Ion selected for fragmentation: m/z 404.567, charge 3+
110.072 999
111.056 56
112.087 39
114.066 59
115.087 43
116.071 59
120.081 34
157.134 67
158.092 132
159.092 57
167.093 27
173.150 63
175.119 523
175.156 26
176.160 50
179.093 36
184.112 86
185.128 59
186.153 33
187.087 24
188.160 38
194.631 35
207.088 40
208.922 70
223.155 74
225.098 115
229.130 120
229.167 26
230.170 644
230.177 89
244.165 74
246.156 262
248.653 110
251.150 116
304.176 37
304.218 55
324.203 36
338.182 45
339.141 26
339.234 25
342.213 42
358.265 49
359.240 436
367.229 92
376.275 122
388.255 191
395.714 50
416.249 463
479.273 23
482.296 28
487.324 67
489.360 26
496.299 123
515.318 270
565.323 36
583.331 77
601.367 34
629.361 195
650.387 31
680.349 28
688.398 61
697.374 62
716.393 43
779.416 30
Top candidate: (tmt)-WVNSHLAR, very high
Mods: a TMT 6/10/11-plex tag on the N-terminus
Formula: C52[13C]4H87N16[15N]O13
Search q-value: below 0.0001
Observed mass: 1210.679 Da
Assigned peaks: y1 at 175.119 | y2 at 246.156 | y3 at 359.240 | y4 at 496.299 | y4(2+) at 248.653 | y5 at 583.331 | y6 at 697.374 | b1 at 416.249 | b2 at 515.318 | b3 at 629.361 | b4 at 716.393 | y1-17 at 158.092 | y2-17 at 229.130 | y3-17 at 342.213 | y4-17 at 479.273 | y5-18 at 565.323 | y6-17 at 680.349 | y7-17 at 779.416 | a1 at 388.255 | a2 at 487.324 | a3 at 601.367 | a4 at 688.398 | int(LA-28) at 157.134 | int(LA) at 185.128 | int(SH-18) at 207.088 | int(HL-28) at 223.155 | int(SH) at 225.098 | int(HL) at 251.150 | int(SHL) at 338.182 | int(NSH) at 339.141 | imm(H) at 110.072 | imm(R-17) at 112.087 | imm(W) at 159.092 | cleaved tag at 230.170

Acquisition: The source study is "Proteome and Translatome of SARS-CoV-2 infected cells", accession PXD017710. The sample derives from Homo sapiens. Sample details: run type: fraction series; material: cells; fraction: 7. The protease used was trypsin. For these measurements the instrument was Q Exactive HF and fragmentation was done by HCD.